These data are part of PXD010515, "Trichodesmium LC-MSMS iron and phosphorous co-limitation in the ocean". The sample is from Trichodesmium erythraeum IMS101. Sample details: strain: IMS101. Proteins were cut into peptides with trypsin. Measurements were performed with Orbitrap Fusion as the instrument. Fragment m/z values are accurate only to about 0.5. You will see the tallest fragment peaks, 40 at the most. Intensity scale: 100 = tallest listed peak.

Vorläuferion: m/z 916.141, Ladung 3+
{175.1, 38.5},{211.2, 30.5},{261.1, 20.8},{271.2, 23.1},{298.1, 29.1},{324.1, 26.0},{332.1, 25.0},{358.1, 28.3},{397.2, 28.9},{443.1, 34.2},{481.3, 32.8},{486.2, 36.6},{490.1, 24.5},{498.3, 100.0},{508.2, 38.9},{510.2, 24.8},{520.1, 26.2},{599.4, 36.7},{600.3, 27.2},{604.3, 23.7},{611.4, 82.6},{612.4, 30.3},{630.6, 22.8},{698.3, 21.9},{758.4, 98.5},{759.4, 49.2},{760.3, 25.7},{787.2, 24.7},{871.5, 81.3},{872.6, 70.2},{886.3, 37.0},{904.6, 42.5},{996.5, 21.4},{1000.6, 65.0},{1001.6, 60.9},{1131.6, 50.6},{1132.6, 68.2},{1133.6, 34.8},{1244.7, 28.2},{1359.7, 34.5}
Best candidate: EYGGTPEAVLQNQDLMELFLPILR 90%
PTMs: none
Formula: C124H196N30O38S
Monoisotopic mass: 2745.4048 Da
Share of listed intensity explained: 52%
From protein: Thioesterase (Tery_1343, Q116B6)
Protein positions: 150-173
Taxon: Trichodesmium erythraeum
Precursor neutral mass: 2745.401 Da
Peak annotations: y1 175.1, y2-NH3 271.2, b3-H2O 332.1, b5-H2O 490.1, y4 498.3, b5 508.2, y5 611.4, y5 M+1 612.4, b12++ 630.6, y6 758.4, y6 M+1 759.4, y7 871.5, b9-H2O 886.3, y8 1000.6, y9 1131.6, y10 1244.7, y11 1359.7